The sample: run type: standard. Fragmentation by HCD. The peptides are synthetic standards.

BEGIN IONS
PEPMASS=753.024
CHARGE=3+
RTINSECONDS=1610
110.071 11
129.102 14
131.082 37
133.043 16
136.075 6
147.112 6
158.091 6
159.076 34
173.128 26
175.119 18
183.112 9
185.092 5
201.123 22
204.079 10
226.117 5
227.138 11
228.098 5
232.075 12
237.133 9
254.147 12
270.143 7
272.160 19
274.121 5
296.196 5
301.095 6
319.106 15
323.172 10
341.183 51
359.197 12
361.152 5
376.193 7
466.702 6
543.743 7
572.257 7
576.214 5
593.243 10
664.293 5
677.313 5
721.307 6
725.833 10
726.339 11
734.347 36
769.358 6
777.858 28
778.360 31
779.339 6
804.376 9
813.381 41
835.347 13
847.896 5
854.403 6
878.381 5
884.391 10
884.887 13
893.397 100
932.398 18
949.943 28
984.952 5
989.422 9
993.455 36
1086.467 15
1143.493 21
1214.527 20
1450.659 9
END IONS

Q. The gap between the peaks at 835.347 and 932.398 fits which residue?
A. For a gap of 97.051, the match is proline (P), with residue mass 97.053.

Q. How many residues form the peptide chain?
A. 25 amino acid residues.

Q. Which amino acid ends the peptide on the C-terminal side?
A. Arginine [R].

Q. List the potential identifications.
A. SALSIC[Carbamidomethyl]ASPRAGPGPGGGAGC[Carbamidomethyl]GGSR
Probability: 99%
Close rivals: none in contention

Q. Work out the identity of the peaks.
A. 175.12 -> y1; 376.19 -> y4; 593.24 -> y6; 664.29 -> y7; 721.31 -> y8; 361.15 -> y8(2+); 835.35 -> y10; 932.40 -> y11; 466.70 -> y11(2+); 989.42 -> y12; 1086.47 -> y13; 543.74 -> y13(2+); 1143.49 -> y14; 572.26 -> y14(2+); 1214.53 -> y15; 734.35 -> y17(2+); 777.86 -> y18(2+); 813.38 -> y19(2+); 893.40 -> y20(2+); 949.94 -> y21(2+); 993.46 -> y22(2+); 159.08 -> b2; 272.16 -> b3; 359.20 -> b4; 158.09 -> y1-17; 576.21 -> y6-17; 677.31 -> y16-17(2+); 1450.66 -> y17-17; 725.83 -> y17-17(2+); 769.36 -> y18-17(2+); 804.38 -> y19-18(2+); 884.39 -> y20-18(2+); 884.89 -> y20-17(2+); 984.95 -> y22-17(2+); 254.15 -> b3-18; 341.18 -> b4-18; 131.08 -> a2; 173.13 -> int(LS-28); 183.11 -> int(LS-18); 185.09 -> int(SP); 201.12 -> int(LS); 204.08 -> int(C[Carbamidomethyl]A-28); 226.12 -> int(AGP); 232.08 -> int(C[Carbamidomethyl]A); 274.12 -> int(IC[Carbamidomethyl]); 301.10 -> int(C[Carbamidomethyl]AS-18); 319.11 -> int(C[Carbamidomethyl]AS); 133.04 -> imm C(cam); 726.34 -> y17-17(2+)+i; 778.36 -> y18(2+)+i

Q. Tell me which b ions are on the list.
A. b2, b3 and b4.